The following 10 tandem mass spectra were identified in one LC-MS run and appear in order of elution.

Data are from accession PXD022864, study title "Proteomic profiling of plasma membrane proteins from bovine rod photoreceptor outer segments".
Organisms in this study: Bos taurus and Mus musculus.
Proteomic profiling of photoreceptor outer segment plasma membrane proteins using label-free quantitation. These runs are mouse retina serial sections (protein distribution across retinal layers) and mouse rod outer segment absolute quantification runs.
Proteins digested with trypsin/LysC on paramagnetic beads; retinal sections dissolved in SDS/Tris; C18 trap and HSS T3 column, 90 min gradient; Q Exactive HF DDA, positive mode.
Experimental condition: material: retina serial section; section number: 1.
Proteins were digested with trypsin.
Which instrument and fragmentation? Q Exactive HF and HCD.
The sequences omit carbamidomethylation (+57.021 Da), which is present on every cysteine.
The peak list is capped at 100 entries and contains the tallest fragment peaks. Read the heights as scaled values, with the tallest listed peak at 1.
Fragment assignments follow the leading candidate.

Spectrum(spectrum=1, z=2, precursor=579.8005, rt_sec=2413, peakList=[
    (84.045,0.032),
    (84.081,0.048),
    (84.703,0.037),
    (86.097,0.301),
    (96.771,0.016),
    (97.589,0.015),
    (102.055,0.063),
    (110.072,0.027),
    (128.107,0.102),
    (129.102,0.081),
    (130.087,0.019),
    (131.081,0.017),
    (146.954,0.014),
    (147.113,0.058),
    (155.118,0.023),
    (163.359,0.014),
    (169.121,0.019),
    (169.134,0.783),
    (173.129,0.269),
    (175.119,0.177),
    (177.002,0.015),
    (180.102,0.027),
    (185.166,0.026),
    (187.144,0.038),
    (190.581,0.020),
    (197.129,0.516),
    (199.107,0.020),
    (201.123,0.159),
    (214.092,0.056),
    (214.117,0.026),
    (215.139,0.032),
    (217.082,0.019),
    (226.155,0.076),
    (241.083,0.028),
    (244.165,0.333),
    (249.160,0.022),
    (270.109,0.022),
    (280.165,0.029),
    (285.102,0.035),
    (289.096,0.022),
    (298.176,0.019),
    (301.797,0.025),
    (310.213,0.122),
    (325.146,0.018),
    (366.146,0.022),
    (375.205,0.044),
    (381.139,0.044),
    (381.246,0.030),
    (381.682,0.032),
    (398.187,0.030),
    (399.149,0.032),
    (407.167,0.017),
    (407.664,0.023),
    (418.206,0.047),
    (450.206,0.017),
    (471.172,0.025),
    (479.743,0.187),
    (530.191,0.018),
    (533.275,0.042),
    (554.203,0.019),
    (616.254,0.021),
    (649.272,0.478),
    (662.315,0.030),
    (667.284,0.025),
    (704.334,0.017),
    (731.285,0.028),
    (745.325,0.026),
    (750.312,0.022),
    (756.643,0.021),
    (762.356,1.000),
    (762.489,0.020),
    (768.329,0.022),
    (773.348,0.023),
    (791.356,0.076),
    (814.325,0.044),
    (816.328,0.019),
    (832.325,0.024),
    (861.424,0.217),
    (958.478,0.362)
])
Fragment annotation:
- y(1), 175.12
- y(3), 418.21
- y(5), 649.27
- y(6), 762.36
- y(6)++, 381.68
- y(7), 861.42
- y(8), 958.48
- y(8)++, 479.74
- b(2), 201.12
- b(3), 298.18
- y(6)-NH3, 745.33
- b(3)-H2O, 280.17
- a(2), 173.13
- int PV-CO, 169.13
- int PV, 197.13
- int TP, 199.11
- int CQ, 289.10
- int PVL, 310.21
- immonium Q-NH3, 84.05
- immonium L/I, 86.10
Likeliest peptide: VTPVLACQDR
Confidence: 0.99
Competing matches: nothing close
Chemical formula: C48H83N15O16S | Error: +0.1 ppm | Share of listed intensity explained: 69% | Cleavages seen: 6 of 9 | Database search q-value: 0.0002 | Protein's organism: Mus musculus
Likely co-fragmented peptide: LM(ox)HM(ox)ADTIEEGTMPK (3+), giving y(1) 147.11, y(2) 244.17, y(3) 375.21, b(3) 398.19, y(5) 533.28, b(5) 616.25, y(6) 662.32, b(6) 731.29, y(7) 791.36

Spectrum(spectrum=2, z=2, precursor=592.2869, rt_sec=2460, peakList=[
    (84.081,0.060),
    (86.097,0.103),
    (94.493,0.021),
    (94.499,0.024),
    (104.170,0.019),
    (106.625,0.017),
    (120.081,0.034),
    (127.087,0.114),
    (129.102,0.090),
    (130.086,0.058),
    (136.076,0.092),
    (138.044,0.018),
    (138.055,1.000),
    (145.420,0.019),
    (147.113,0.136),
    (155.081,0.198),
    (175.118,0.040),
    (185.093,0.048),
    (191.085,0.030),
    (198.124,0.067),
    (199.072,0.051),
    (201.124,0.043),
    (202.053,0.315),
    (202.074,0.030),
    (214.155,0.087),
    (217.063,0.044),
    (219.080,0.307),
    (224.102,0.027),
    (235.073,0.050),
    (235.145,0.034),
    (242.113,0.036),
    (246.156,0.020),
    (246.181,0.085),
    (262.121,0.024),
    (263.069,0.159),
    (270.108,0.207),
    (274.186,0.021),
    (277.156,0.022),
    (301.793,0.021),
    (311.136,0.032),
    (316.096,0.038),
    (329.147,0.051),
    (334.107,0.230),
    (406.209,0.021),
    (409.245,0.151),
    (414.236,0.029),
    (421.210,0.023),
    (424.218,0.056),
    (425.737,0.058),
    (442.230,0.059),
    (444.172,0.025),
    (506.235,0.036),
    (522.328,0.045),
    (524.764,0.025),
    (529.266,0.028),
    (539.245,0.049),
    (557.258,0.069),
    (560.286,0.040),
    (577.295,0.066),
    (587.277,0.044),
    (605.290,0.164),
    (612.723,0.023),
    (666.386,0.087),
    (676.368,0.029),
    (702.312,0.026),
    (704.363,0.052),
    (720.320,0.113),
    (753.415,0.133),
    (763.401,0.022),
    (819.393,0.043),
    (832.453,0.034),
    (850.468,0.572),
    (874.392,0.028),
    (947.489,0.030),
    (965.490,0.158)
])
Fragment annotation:
- y(1), 147.11
- y(2), 246.18
- y(3), 409.25
- y(4), 522.33
- y(6), 666.39
- y(7), 753.42
- y(8), 850.47
- y(8)++, 425.74
- y(9), 965.49
- b(2), 219.08
- b(3), 334.11
- y(1)-H2O, 129.10
- y(1)-NH3, 130.09
- y(8)-H2O, 832.45
- y(9)-H2O, 947.49
- b(2)-CH4SO, 155.08
- b(3)-CH4SO, 270.11
- b(3)-H2O, 316.10
- b(9)-CH4SO, 874.39
- a(2), 191.09
- p-CH4SO++, 560.29
- int PSG-H2O, 224.10
- int PSG, 242.11
- int PSGS, 329.15
- int GSLY, 421.21
- int PSGSL, 442.23
- int PSGSLY, 605.29
- immonium K-NH3, 84.08
- immonium L/I, 86.10
- immonium Y, 136.08
Likeliest peptide: AM(ox)DPSGSLYVK
Confidence: 0.99
Competing matches: nothing close
Chemical formula: C51H82N12O18S | Error: +0.1 ppm | Share of listed intensity explained: 52% | Cleavages seen: 8 of 10 | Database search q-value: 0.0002 | Protein's organism: Mus musculus

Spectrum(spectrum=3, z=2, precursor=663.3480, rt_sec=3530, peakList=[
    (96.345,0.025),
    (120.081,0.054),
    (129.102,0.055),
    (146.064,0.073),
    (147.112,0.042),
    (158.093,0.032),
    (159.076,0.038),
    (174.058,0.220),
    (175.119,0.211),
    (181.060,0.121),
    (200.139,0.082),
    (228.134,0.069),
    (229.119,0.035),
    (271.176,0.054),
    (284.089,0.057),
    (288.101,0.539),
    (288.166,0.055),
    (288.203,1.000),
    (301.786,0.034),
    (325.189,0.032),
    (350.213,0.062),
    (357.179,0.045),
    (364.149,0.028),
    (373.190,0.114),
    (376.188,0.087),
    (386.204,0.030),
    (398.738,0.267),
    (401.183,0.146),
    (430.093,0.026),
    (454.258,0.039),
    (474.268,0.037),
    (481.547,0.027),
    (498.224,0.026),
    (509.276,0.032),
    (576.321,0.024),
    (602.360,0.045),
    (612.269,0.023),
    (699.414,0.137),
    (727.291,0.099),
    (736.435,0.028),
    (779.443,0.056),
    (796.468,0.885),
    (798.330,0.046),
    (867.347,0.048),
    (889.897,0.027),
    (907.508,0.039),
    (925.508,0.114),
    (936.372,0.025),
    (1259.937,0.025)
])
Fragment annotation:
- y(1), 175.12
- y(2), 288.20
- y(4), 474.27
- y(5), 602.36
- y(6), 699.41
- y(6)++, 350.21
- y(7), 796.47
- y(7)++, 398.74
- y(8), 925.51
- b(1), 174.06
- b(2), 288.10
- b(3), 401.18
- y(1)-NH3, 158.09
- y(2)-NH3, 271.18
- y(7)-NH3, 779.44
- y(8)-H2O, 907.51
- y(8)-H2O++, 454.26
- a(1), 146.06
- a(3), 373.19
- int NL-CO, 200.14
- int NL, 228.13
- int NLE, 357.18
Likeliest peptide: (ac)-MNLEPPKGEIR
Confidence: 0.99
Competing matches: nothing close
Chemical formula: C57H96N16O18S | Error: +0.4 ppm | Share of listed intensity explained: 79% | Cleavages seen: 9 of 10 | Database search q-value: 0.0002 | Protein's organism: Mus musculus

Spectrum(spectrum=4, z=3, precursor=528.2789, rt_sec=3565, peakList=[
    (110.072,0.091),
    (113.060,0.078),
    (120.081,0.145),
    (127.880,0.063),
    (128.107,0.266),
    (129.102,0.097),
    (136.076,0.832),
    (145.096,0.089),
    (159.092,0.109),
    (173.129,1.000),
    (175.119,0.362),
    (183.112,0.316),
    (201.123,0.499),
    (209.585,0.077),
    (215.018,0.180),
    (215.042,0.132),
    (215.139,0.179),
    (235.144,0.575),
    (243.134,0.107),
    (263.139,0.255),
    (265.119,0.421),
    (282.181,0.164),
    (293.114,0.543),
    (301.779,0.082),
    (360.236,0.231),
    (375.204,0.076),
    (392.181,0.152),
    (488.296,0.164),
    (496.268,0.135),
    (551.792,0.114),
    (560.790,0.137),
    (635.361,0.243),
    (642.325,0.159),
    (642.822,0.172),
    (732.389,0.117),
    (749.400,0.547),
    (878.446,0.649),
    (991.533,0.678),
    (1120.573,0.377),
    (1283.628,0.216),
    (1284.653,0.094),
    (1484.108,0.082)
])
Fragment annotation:
- y(1), 175.12
- y(3), 360.24
- y(4), 488.30
- y(5), 635.36
- y(6), 749.40
- y(6)++, 375.20
- y(7), 878.45
- y(8), 991.53
- y(8)++, 496.27
- y(9), 1120.57
- y(9)++, 560.79
- y(10), 1283.63
- y(10)++, 642.33
- b(2), 201.12
- y(6)-NH3, 732.39
- y(9)-H2O++, 551.79
- b(2)-H2O, 183.11
- b(3)-H2O, 282.18
- a(2), 173.13
- int EL-CO, 215.14
- int VY-CO, 235.14
- int EL, 243.13
- int VY, 263.14
- int YE-CO, 265.12
- int YE, 293.11
- int VYE, 392.18
- immonium F, 120.08
- immonium Y, 136.08
- y(10)++ isotope, 642.82
Likeliest peptide: VTVYELENFQGKR
Confidence: 0.99
Competing matches: nothing close
Chemical formula: C71H111N19O22 | Error: -0.1 ppm | Share of listed intensity explained: 87% | Cleavages seen: 10 of 12 | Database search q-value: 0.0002 | Protein's organism: Mus musculus

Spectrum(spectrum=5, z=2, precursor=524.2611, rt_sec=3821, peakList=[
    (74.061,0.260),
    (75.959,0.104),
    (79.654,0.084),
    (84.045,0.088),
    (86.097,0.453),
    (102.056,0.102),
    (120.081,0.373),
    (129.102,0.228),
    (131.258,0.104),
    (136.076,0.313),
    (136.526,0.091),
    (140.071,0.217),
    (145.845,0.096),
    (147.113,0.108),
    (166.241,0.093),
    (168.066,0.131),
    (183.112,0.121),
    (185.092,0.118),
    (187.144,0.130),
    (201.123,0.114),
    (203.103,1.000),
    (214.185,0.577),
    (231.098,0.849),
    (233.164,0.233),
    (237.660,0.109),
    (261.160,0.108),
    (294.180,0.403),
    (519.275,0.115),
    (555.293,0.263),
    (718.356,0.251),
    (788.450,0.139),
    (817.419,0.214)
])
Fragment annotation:
- y(1), 147.11
- y(2), 294.18
- y(5), 555.29
- y(6), 718.36
- y(7), 817.42
- b(2), 231.10
- y(1)-H2O, 129.10
- a(1), 74.06
- a(2), 203.10
- immonium E-H2O, 84.05
- immonium E, 102.06
- immonium F, 120.08
- immonium Y, 136.08
Likeliest peptide: TEVYGGFFK
Confidence: 0.99
Competing matches: nothing close
Chemical formula: C51H70N10O14 | Error: +0.3 ppm | Share of listed intensity explained: 59% | Cleavages seen: 5 of 8 | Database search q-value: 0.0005 | Protein's organism: Mus musculus

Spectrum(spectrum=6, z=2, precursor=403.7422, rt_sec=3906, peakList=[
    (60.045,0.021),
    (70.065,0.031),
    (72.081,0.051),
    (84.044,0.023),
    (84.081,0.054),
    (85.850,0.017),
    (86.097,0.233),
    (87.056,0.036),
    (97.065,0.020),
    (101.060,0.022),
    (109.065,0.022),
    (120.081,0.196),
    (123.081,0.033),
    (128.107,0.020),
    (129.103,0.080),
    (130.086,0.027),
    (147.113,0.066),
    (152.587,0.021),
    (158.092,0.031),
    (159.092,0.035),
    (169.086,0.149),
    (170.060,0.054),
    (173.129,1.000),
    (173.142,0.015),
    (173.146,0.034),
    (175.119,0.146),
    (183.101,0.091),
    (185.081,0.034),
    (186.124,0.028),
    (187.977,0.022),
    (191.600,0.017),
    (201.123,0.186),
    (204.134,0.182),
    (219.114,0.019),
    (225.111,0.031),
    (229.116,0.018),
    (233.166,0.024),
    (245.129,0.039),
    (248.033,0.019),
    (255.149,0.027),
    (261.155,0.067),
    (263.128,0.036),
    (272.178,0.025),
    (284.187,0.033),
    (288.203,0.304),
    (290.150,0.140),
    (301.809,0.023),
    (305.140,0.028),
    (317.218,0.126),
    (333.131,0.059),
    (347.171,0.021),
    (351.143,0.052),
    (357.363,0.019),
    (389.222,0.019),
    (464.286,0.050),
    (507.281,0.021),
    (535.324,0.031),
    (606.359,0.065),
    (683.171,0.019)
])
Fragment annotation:
- y(1), 147.11
- y(2), 204.13
- y(3), 317.22
- y(4), 464.29
- y(5), 535.32
- y(6), 606.36
- b(2), 201.12
- y(1)-H2O, 129.10
- y(1)-NH3, 130.09
- y(2)-H2O, 186.12
- a(1), 60.05
- a(2), 173.13
- int AF, 219.11
- int AAF, 290.15
- immonium K-NH3, 84.08
- immonium L/I, 86.10
- immonium F, 120.08
Likeliest peptide: SLAAFLGK
Confidence: 0.99
Competing matches: nothing close
Chemical formula: C38H63N9O10 | Error: +0.1 ppm | Share of listed intensity explained: 58% | Cleavages seen: 6 of 7 | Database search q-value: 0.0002 | Protein's organism: Mus musculus

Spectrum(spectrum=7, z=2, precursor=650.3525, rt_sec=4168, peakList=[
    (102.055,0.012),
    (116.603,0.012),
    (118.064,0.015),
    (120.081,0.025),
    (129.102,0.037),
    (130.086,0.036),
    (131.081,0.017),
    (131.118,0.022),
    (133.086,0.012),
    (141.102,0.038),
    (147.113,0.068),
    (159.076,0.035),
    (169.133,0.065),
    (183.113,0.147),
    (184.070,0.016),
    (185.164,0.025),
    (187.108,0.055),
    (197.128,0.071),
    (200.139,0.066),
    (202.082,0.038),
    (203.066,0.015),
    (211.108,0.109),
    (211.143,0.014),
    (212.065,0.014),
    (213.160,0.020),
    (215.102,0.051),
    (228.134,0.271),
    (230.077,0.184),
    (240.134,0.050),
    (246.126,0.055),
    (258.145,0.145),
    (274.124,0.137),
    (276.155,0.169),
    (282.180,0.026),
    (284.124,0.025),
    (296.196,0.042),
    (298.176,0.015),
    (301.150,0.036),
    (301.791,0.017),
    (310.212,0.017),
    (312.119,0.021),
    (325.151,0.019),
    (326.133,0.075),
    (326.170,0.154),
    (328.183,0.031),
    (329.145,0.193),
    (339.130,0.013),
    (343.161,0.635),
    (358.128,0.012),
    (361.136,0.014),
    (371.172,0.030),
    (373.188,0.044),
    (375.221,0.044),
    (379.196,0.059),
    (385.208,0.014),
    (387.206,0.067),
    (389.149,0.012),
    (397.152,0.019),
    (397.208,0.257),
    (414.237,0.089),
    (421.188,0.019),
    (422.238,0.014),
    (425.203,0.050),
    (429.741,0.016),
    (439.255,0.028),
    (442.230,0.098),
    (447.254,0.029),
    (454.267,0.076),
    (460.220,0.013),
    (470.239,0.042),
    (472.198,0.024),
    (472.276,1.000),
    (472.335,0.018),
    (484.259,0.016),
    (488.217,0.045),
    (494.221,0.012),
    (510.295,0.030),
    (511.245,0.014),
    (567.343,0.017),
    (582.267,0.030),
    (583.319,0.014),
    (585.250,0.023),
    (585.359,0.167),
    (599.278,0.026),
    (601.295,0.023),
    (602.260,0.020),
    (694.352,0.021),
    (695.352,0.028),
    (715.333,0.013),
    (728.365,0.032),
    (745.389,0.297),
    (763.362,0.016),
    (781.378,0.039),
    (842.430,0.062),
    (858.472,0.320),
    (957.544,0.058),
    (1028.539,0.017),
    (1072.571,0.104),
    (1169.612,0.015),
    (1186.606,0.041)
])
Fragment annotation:
- y(1), 147.11
- y(2), 276.16
- y(3), 375.22
- y(4), 472.28
- y(5), 585.36
- y(6), 745.39
- y(7), 858.47
- y(7)++, 429.74
- y(8), 957.54
- y(9), 1072.57
- y(10), 1186.61
- b(2), 228.13
- b(3), 343.16
- b(4), 442.23
- b(6), 715.33
- y(1)-H2O, 129.10
- y(1)-NH3, 130.09
- y(2)-H2O, 258.15
- y(4)-H2O, 454.27
- y(5)-H2O, 567.34
- y(6)-NH3, 728.37
- b(2)-NH3, 211.11
- b(3)-H2O, 325.15
- b(3)-NH3, 326.13
- b(4)-NH3, 425.20
- a(2), 200.14
- a(4), 414.24
- int PV-CO, 169.13
- int VI-CO, 185.16
- int DV-CO, 187.11
- int PV, 197.13
- int ND-CO, 202.08
- int LP, 211.14
- int VI, 213.16
- int DV, 215.10
- int ND, 230.08
- int IC-CO, 246.13
- int IC, 274.12
- int LPV, 310.21
- int PVE, 326.17
- int DVI, 328.18
- int NDV, 329.15
- int CLP, 371.17
- int VIC, 373.19
- int ICL, 387.21
- int LPVE, 439.26
- int CLPV, 470.24
- int ICLP, 484.26
- int DVIC, 488.22
- immonium E, 102.06
Likeliest peptide: INDVICLPVEK
Confidence: 0.99
Competing matches: nothing close
Chemical formula: C57H98N14O18S | Error: +0.0 ppm | Share of listed intensity explained: 78% | Cleavages seen: 10 of 10 | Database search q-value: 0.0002 | Protein's organism: Mus musculus

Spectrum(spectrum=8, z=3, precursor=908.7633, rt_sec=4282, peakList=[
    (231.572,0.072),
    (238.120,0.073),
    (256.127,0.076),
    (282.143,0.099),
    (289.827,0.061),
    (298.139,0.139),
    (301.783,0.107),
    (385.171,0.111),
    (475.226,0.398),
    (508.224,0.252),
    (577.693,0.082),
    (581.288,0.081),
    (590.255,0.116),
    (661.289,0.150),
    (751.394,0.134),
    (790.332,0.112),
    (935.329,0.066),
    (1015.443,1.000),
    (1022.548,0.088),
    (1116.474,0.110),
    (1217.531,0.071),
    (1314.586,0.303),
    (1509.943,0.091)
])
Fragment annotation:
- y(4), 475.23
- y(4)++, 238.12
- y(5), 590.26
- y(6), 661.29
- y(7), 790.33
- y(9), 1015.44
- y(9)++, 508.22
- y(10), 1116.47
- y(11), 1217.53
- y(12), 1314.59
- b(11), 1022.55
- int SPA, 256.13
- int PAE, 298.14
- int SPAE, 385.17
- int PAESPV, 581.29
Likeliest peptide: ALSPAESPVVAWSDPTTPQEADGQDR
Confidence: 0.90
Competing matches: nothing close
Chemical formula: C116H178N32O44 | Error: +0.2 ppm | Share of listed intensity explained: 81% | Cleavages seen: 9 of 25 | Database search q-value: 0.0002 | Protein's organism: Mus musculus

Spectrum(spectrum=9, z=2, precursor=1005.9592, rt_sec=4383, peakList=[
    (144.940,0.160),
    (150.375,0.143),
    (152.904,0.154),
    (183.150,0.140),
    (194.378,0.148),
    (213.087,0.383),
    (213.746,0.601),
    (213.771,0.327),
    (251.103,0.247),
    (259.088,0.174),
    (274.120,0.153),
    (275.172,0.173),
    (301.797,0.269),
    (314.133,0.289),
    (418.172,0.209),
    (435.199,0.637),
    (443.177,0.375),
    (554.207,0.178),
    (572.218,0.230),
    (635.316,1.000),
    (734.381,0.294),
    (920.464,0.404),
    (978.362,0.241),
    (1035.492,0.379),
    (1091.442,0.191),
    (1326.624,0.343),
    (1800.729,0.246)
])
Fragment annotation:
- y(2), 275.17
- y(3), 435.20
- y(5), 635.32
- y(6), 734.38
- y(7), 920.46
- y(8), 1035.49
- y(10), 1326.62
- b(9), 1091.44
- y(3)-NH3, 418.17
- a(2), 183.15
- int PD, 213.09
- int LC, 274.12
- int PDT, 314.13
- int PDTE, 443.18
- int PDTEE, 572.22
Likeliest peptide: IPDTEEYQDWVSLCQK
Confidence: 0.90
Competing matches: nothing close
Chemical formula: C88H131N21O31S | Error: -0.1 ppm | Share of listed intensity explained: 64% | Cleavages seen: 7 of 15 | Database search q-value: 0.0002 | Protein's organism: Mus musculus

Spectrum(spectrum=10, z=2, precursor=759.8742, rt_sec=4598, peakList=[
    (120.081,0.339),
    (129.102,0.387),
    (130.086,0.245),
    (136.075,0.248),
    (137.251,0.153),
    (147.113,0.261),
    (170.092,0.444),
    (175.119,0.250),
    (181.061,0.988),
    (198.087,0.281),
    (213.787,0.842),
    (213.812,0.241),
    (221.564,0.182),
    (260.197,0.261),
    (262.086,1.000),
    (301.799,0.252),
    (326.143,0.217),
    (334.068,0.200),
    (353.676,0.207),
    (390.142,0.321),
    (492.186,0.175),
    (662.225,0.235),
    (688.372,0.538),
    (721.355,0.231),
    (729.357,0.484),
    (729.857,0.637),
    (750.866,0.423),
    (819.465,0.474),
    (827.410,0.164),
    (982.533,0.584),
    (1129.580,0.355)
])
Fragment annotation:
- y(1), 147.11
- y(2), 260.20
- y(7), 819.47
- y(8), 982.53
- b(2), 262.09
- b(3), 390.14
- y(1)-H2O, 129.10
- y(1)-NH3, 130.09
- b(2)-CH4SO, 198.09
- b(3)-CH4SO, 326.14
- p-H2O++, 750.87
- immonium F, 120.08
- immonium Y, 136.08
Likeliest peptide: NM(ox)QFYGFNQLIK
Confidence: 0.99
Competing matches: nothing close
Chemical formula: C70H103N17O19S | Error: +0.1 ppm | Share of listed intensity explained: 43% | Cleavages seen: 6 of 11 | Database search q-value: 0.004 | Protein's organism: Mus musculus